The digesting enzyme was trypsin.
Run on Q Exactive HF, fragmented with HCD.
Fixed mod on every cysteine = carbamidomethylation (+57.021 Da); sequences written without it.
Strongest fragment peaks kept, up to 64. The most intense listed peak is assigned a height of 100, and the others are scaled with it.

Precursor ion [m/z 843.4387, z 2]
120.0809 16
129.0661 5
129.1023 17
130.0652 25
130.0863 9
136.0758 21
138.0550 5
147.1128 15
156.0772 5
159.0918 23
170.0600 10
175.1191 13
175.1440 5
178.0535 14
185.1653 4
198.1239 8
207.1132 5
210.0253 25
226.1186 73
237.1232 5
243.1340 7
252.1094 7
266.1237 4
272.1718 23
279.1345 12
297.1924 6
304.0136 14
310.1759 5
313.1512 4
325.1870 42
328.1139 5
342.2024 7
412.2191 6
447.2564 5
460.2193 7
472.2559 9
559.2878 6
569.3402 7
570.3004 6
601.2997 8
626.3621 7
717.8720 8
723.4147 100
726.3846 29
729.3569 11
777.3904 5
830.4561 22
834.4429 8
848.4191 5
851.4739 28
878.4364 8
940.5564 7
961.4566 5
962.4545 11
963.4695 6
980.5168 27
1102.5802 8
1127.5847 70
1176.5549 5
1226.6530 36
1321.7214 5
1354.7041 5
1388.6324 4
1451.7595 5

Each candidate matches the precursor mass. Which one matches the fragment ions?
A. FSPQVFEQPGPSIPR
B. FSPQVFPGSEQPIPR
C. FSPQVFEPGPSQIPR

A (FSPQVFEQPGPSIPR). Compare the matched b and y ions: 14 for A, 10 for B and 11 for C.

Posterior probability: 99%
Peak assignments:
120.0809,F immonium
175.1191,y1
198.1239,internal PQ-CO
207.1132,a2
226.1186,internal PQ
272.1718,y2
313.1512,internal SPQ
325.1870,internal PQV
412.2191,internal SPQV
460.2193,b4
472.2559,internal PQVF
559.2878,b5
569.3402,y5
601.2997,internal PQVFE
626.3621,y6
717.8720,y13-NH3++
723.4147,y7
726.3846,y13++
729.3569,internal PQVFEQ
851.4739,y8
980.5168,y9
1127.5847,y10
1226.6530,y11
1354.7041,y12
1451.7595,y13